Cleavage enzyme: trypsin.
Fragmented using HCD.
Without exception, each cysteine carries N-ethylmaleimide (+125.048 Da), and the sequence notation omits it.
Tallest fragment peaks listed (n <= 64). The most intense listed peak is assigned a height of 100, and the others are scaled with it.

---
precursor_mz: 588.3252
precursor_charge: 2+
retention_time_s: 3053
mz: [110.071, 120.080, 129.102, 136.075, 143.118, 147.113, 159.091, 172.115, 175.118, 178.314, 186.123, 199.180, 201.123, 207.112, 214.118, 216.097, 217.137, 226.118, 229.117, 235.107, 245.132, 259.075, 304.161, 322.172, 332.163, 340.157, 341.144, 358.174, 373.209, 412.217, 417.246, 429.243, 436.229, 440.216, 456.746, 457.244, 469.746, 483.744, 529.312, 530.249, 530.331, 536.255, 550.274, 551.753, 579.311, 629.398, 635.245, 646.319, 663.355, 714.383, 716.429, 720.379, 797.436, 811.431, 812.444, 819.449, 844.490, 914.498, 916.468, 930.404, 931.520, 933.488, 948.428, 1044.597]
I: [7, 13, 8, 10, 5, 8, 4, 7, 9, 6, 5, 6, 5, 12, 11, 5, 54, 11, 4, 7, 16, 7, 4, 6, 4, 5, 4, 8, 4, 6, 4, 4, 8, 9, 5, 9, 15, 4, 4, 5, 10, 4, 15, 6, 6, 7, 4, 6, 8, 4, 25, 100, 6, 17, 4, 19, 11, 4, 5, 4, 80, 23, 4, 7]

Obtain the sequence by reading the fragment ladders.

The precursor, m/z 588.3252 with charge state 2+, has neutral mass 1174.636 Da.

y-ion ladder, read starting at the C-terminus, from H2O plus a proton (19.018):
y1 175.118: +156.100 = R
y2 304.161: +129.043 = E
y3 417.246: +113.085 = L/I
y4 530.331: +113.085 = L/I
y5 629.398: +99.067 = V
y6 716.429: +87.031 = S
y7 844.490: +128.061 = Q
y8 931.520: +87.030 = S
y9 1044.597: +113.077 = L/I
Remainder from the last y ion to MH+: 131.05 = M

b ions: N-terminus first, starting mass one proton (1.007):
b2 245.132: +244.125 = a gap (could be F + P, or L/I + M, in either order)
b3 332.163: +87.031 = S
b 646.319: +314.156 = a gap (could be K + W, or Q + W, in either order)

Result: MISQSVLIER, 1174.638 Da (calculated). These steps cannot tell L from I.

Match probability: 99%
Ions assigned: y1+ (175.12), y2+ (304.16), y3+ (417.25), y4+ (530.33), y5+ (629.40), y6+ (716.43), y7+ (844.49), y8+ (931.52), y9+ (1044.60), b2+ (245.13), b3+ (332.16), b6+ (646.32), y8-NH3+ (914.50), a2+ (217.14)